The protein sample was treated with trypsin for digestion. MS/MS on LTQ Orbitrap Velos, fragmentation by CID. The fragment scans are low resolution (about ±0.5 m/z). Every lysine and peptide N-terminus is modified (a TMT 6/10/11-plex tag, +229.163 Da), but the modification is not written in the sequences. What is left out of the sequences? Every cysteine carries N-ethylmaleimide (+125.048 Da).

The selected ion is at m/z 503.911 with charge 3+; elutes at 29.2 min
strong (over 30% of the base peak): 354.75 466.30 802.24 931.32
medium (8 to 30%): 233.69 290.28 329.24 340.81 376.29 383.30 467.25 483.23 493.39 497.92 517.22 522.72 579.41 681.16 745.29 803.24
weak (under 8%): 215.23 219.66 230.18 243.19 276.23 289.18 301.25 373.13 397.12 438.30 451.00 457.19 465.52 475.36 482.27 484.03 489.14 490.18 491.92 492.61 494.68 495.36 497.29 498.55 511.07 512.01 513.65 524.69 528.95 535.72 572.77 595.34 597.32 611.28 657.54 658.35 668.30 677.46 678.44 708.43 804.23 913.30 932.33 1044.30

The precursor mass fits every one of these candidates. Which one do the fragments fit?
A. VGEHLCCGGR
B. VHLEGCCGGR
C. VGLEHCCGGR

B

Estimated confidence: almost certain, 99%
Ion assignments: 233.69 b2++ | 289.18 y3 | 290.28 b3++ | 301.25 a1 | 329.24 b1 | 354.75 b4++ | 373.13 y5++ | 383.30 b5++ | 438.30 a2 | 466.30 b2 or y7++ | 497.29 b6++ | 517.22 y4 | 522.72 y8++ | 579.41 b3 | 611.28 b7++ | 668.30 b9++ | 708.43 b4 | 745.29 y5 | 802.24 y6 | 803.24 y6 M+1 | 913.30 y7-H2O | 931.32 y7 | 932.33 y7 M+1